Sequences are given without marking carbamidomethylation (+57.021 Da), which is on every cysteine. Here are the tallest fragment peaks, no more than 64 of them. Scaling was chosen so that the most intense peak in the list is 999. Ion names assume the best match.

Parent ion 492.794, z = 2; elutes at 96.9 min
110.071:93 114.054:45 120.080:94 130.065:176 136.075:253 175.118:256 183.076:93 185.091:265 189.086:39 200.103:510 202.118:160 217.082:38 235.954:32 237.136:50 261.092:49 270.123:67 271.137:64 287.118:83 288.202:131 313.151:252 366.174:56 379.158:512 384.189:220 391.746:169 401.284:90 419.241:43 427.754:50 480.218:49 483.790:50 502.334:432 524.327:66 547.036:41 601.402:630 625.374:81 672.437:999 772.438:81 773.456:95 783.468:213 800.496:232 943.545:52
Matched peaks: 114.054 b1, 175.118 y1, 185.091 b2, 200.103 internal AQ, 271.137 internal AQA, 288.202 y2, 313.151 b3, 366.174 b4-H2O, 384.189 b4, 391.746 y7-H2O²⁺, 401.284 y3, 427.754 y8-NH3²⁺, 483.790 precursor-H2O²⁺, 502.334 y4, 601.402 y5, 672.437 y6, 783.468 y7-NH3, 800.496 y7
Candidates, best first:
1) [+42.0106]-AAQAVTLLR (prob. 99%)
PTMs: acetylation on the N-terminus
Monoisotopic mass: 983.5764 Da
Share of listed intensity explained: 67%
Bond coverage: 8 of 8

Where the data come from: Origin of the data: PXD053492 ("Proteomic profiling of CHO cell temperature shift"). The biological material was derived from Cricetulus griseus. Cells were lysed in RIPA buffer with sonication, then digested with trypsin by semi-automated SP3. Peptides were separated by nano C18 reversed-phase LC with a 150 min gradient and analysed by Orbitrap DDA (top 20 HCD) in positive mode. Sample details: strain: CHO-K1 (monoclonal antibody producing); material: cells; medium: SFM-II; treatment: temperature shift to 31 °C. Enzymatic digestion was performed using trypsin. Setup: Orbitrap Eclipse, HCD.